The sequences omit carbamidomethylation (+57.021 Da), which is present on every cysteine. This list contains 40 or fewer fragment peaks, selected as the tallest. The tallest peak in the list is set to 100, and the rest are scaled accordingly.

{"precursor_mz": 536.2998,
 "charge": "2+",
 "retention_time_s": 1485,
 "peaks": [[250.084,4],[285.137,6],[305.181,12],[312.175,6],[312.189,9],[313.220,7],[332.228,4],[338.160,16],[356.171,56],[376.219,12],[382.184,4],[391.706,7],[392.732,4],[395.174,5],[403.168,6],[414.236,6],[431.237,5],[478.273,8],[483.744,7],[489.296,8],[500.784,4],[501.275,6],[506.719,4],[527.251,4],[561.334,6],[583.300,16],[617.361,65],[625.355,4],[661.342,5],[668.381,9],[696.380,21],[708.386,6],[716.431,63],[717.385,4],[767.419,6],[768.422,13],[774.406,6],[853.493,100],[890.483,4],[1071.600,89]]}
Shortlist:
* AFHVGALATGK, very strong, 99%
Molecular formula: C49H78N14O13 | Error: -2.1 ppm | Intensity explained: 76% | Bonds covered: 7 of 10 | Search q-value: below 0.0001 | Source protein: Sodium export permease protein (CCNA_03407, A0A0H3CBI4) | Location: 450-460 | Species: Caulobacter vibrioides | Residues the ladder does not order: G5-A6, T9-K11
Annotation: int(FH) = 285.14; y3 = 305.18; b3-H2O = 338.16; b3 = 356.17; y4 = 376.22; y5 = 489.30; y10++ = 500.78; b6 = 583.30; y7 = 617.36; b7 = 696.38; y8 = 716.43; b8 = 767.42; y9 = 853.49; prec = 1071.60

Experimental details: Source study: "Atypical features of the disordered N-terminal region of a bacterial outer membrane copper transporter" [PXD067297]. The sample analysed here came from Caulobacter vibrioides NA1000. The peptides result from digestion with trypsin. Recorded on timsTOF Pro.